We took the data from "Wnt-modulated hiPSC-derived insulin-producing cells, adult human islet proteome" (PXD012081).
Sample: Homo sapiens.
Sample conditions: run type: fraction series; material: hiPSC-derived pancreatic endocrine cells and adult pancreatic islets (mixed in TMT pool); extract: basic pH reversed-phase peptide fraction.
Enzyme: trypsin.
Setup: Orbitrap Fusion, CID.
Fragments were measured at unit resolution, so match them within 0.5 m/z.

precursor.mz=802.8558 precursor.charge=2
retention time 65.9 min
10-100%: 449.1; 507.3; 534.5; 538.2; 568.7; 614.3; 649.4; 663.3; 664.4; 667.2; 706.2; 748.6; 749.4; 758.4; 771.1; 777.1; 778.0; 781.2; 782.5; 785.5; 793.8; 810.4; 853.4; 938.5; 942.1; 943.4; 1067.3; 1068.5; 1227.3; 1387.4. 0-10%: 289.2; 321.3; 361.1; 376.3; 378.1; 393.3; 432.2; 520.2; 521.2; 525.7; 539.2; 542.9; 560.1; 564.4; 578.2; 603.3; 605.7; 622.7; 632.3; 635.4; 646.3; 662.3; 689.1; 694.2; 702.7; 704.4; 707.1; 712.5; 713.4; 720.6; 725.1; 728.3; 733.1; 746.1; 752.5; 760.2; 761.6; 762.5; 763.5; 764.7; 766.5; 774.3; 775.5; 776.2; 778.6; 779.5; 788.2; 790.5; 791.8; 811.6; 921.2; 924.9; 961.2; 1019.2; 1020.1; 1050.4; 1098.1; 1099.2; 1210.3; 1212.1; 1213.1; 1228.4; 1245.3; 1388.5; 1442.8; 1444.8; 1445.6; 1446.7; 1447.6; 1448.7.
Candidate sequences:
- (tmt)-YNGVFQEC(cam)C(cam)QA (almost certain, 99%)
Modifications: a TMT 6/10/11-plex tag on the N-terminus, carbamidomethylation on C8 and carbamidomethylation on C9
Formula: C65[13C]4H102N17[15N]O22S2
Monoisotopic mass: 1603.6962 Da
Mass error: +0.5 ppm
Taxon: Bos taurus
Measured neutral mass: 1603.697 Da
Residues the ladder does not order: G3-V4, Q10-A11
Explained peaks:
- y3, 378.1
- y4, 538.2
- y5, 667.2
- y7, 942.1
- b1, 393.3
- b2, 507.3
- b4, 663.3
- b5, 810.4
- b6, 938.5
- b7, 1067.3
- b8, 1227.3
- b9, 1387.4
- y3-NH3, 361.1
- y4-H2O, 520.2
- y6-H2O, 777.1
- b4-NH3, 646.3
- b7-NH3, 1050.4
- a4, 635.4
- prec-H2O^2, 793.8
- y4 M+1, 539.2
- b4 M+1, 664.4
- b8 M+1, 1228.4
- b9 M+1, 1388.5